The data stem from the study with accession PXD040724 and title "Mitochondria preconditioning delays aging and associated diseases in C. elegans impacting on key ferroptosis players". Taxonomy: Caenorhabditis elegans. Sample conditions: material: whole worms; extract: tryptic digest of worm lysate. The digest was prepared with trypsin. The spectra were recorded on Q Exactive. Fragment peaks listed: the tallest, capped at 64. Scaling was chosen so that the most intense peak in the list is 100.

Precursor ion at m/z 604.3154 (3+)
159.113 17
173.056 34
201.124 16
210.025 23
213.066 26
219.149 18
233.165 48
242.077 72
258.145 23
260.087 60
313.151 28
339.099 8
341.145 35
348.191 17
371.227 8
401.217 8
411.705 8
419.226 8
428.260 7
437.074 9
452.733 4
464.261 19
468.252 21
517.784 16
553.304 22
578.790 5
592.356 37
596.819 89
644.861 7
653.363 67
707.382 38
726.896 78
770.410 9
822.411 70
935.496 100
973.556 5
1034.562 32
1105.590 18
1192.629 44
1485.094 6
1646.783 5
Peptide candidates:
- DGSVFLSAVIDDKAFAR - 99%
Mods: none
Elemental formula: C81H127N21O26
Monoisotopic mass: 1809.9261 Da
Mass error: -1.0 ppm
Share of listed intensity explained: 80%
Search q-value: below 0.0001
Source protein: Multifunctional fusion protein (alh-6, G5EC31)
Stretches of unproven order: D1-G2, A14-R17
Peaks accounted for: 173.056 = b2 | 201.124 = LS internal | 242.077 = b3-18 | 258.145 = SAV internal | 260.087 = b3 | 341.145 = b4-18 | 348.191 = FLS internal | 371.227 = LSAV internal | 411.705 = y7^2 | 419.226 = FLSA internal | 464.261 = y4 | 468.252 = y8^2 | 517.784 = y9^2 | 553.304 = y10^2 | 592.356 = y5 | 596.819 = y11^2 | 653.363 = y12^2 | 707.382 = y6 | 726.896 = y13^2 | 822.411 = y7 | 935.496 = y8 | 1034.562 = y9 | 1105.590 = y10 | 1192.629 = y11